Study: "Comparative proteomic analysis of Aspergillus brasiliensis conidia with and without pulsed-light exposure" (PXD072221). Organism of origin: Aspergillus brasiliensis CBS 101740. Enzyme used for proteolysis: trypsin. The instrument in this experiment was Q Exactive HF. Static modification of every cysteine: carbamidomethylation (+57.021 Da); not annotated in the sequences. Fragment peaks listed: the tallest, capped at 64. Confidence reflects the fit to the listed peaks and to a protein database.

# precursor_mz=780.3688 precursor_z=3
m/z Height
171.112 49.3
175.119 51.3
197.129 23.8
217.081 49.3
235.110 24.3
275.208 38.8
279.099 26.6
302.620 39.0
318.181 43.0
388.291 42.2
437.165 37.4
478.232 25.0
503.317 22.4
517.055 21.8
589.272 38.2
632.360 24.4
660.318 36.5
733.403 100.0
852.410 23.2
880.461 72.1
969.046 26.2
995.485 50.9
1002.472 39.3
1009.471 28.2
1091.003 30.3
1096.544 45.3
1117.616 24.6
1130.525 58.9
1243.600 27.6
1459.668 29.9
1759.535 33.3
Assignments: 275.208 y2; 388.291 y3; 503.317 y4; 632.360 y5; 733.403 y6; 880.461 y7; 995.485 y8; 1096.544 y9; 1459.668 y12; 1009.471 y17++; 1091.003 y18++; 437.165 b4; 217.081 int(SE)
Leading candidate: SAYDSIKDFSETDFTEDLKK
Confidence: firm
Mods: none | Error: -0.3 ppm | Explained intensity: 48% | Measured neutral mass: 2338.085 Da